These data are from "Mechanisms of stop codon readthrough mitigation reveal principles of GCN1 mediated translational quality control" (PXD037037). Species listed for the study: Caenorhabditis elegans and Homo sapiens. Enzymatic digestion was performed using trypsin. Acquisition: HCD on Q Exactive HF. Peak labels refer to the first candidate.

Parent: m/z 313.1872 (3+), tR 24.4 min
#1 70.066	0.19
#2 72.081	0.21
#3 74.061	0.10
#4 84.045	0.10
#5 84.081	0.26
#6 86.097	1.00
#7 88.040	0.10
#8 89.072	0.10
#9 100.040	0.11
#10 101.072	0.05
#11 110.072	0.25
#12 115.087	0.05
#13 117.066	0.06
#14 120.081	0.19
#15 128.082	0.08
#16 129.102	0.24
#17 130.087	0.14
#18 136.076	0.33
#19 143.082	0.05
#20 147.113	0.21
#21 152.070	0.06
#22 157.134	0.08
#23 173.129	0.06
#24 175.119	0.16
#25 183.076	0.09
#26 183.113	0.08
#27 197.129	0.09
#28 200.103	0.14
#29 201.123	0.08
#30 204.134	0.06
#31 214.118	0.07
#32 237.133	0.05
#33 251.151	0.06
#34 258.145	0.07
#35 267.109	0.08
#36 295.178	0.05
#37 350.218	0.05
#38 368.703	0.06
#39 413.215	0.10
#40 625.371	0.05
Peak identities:
| m/z | ion |
|---|---|
| 72.081 | immonium V |
| 74.061 | y1(2+) |
| 84.045 | immonium E-18 |
| 84.081 | immonium K-17 |
| 86.097 | immonium L/I |
| 101.072 | immonium Q |
| 110.072 | immonium H |
| 129.102 | y1-18 |
| 130.087 | y1-17 |
| 147.113 | y1 |
| 157.134 | a2 |
| 200.103 | internal AQ |
| 251.151 | internal IH |
| 258.145 | y2-18 |
| 267.109 | internal HE |
| 295.178 | b3-18 |
| 350.218 | internal VIH |
| 368.703 | y6-17(2+) |
| 413.215 | y3 |
| 625.371 | y5 |
Best match: LAQVIHEK - high, 90%
Precursor error: +0.5 ppm; Matched intensity: 61%; Neutral mass: 936.540 Da; Order taken from the database: L1-Q3, V4-I5, H6-E7